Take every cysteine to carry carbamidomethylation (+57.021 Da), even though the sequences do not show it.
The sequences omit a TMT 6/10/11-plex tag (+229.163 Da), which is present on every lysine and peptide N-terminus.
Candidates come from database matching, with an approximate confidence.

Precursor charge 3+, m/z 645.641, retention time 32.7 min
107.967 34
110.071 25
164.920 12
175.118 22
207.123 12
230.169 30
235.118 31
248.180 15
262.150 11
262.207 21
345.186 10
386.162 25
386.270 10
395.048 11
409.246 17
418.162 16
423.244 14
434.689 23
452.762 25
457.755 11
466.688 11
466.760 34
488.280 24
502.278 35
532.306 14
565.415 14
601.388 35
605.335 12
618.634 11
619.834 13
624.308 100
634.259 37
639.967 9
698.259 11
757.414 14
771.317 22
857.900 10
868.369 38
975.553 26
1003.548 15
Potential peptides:
- RYPAGASAPHCEM[Oxidation]SR - 0.99
Modifications: oxidation on M13; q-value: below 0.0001; Taxon: Mus musculus; Measured neutral mass: 1933.901 Da
Explained peaks:
* 624.308 = parent-CH4SO+++
* 868.369 = y7-CH4SO
* 634.259 = y5-CH4SO
* 502.278 = b8++
* 466.760 = b7++
* 230.169 = tag ion
* 975.553 = a8
* 110.071 = imm. H
* 386.162 = y6-CH4SO++
* 434.689 = y7-CH4SO++
* 771.317 = y6-CH4SO
* 175.118 = y1
* 418.162 = y6++
* 1003.548 = b8
* 423.244 = b6++
* 532.306 = b2-NH3
* 757.414 = b5-NH3
* 262.150 = y2
* 466.688 = y7++
* 698.259 = y5
* 457.755 = b7-H2O++
* 386.270 = b1
* 345.186 = y3-CH4SO
* 639.967 = parent-NH3+++

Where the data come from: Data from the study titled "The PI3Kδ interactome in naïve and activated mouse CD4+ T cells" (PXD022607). The sample was obtained from Mus musculus. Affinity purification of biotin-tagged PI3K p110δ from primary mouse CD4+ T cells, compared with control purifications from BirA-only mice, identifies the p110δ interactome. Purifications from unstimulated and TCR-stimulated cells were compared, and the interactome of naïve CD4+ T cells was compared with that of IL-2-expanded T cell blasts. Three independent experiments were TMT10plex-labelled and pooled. Conditions of this sample: material: CD4+ T cell blasts; extract: streptavidin affinity purification; mixed: p110δ-AviTag vs control pull-down, unstimulated vs TCR-stimulated. Digest: trypsin. Run on Q Exactive Plus, fragmented with HCD.